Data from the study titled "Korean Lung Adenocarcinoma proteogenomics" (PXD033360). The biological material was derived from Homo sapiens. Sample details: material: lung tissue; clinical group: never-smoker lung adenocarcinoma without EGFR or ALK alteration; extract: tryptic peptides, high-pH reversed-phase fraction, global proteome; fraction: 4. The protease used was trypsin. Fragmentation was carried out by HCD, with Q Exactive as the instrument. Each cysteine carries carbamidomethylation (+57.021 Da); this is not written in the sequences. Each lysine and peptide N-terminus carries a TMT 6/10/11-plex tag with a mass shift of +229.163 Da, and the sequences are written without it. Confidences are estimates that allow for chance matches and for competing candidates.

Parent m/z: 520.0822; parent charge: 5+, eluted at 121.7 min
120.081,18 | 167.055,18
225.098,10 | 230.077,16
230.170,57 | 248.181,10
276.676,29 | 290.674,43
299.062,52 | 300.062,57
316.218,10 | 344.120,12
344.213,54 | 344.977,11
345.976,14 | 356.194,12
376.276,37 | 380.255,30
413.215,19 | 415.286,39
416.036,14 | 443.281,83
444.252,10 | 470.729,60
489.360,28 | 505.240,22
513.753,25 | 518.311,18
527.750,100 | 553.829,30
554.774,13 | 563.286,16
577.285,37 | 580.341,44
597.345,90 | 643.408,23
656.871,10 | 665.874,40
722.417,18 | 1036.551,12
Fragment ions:
376.276: y(1)
380.255: y(5)(2+)
518.311: y(7)(2+)
553.829: y(8)(2+)
597.345: y(9)(2+)
665.874: y(10)(2+)
444.252: y(10)(3+)
722.417: y(11)(2+)
344.213: b(1)
443.281: b(2)
580.341: b(3)
290.674: b(3)(2+)
356.194: b(4)(2+)
413.215: b(5)(2+)
470.729: b(6)(2+)
527.750: b(7)(2+)
577.285: b(8)(2+)
643.408: y(4)-17
656.871: y(10)-18(2+)
316.218: a(1)
415.286: a(2)
225.098: int HS
230.077: int ND
344.120: int NDN
120.081: immonium F
230.170: intact tag
Peptide call: NVHMNDNVLHSAFEVGARK
P(correct): 99%
Modifications: only the fixed ones
Theoretical neutral mass: 2595.3746 Da
Error: +0.0 ppm
Explained intensity: 74%
Cleavages seen: 14 of 18
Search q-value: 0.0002
Source protein: GDP-L-fucose synthase (GFUS, Q13630)
Position in protein: 90-108
Taxon: Homo sapiens
Measured neutral mass: 2595.375 Da
Residues whose order the peaks leave open: F13-E14, V15-R18